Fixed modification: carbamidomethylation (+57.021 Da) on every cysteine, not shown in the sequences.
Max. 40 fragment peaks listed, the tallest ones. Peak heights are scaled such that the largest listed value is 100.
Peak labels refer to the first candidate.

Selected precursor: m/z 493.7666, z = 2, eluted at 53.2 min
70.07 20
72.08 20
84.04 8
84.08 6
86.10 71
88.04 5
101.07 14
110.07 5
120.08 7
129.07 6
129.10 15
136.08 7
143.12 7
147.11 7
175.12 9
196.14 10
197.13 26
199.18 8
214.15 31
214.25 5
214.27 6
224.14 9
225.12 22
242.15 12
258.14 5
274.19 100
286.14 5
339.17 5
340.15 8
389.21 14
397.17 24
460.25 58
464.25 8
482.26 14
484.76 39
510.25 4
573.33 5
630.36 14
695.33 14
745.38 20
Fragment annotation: 175.12 y(1) +R, 274.19 y(2) +V, 389.21 y(3) +D, 460.25 y(4) +A, 573.33 y(5) +I, 630.36 y(6) +G, 745.38 y(7) +D, 242.15 b(2) +QL, 224.14 b(2)-18, 225.12 b(2)-17, 339.17 b(3)-18, 340.15 b(3)-17, 397.17 b(4)-17, 510.25 b(5)-17, 695.33 b(7)-18, 101.07 a(1), 214.15 a(2), 484.76 prec-18^2, 286.14 internal-LDG, 72.08 immonium V, 84.04 immonium Q-17, 86.10 immonium L/I, 88.04 immonium D
Putative peptide: QLDGIADVR
Est. probability: 0.99
Modified residues: none; Elemental formula: C41H71N13O15; Mass error: -0.6 ppm; Matched intensity: 76%; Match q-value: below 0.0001; Protein match: Indigoidine synthase A family protein (CNAG_05600, J9VXP0); Protein's organism: Cryptococcus neoformans; Observed mass: 985.519 Da; Order taken from the database: Q1-L2

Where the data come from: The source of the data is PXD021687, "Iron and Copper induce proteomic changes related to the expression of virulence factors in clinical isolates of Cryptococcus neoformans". The sample material stems from Cryptococcus neoformans VNI. Enzyme: trypsin. Source instrument: Q Exactive HF.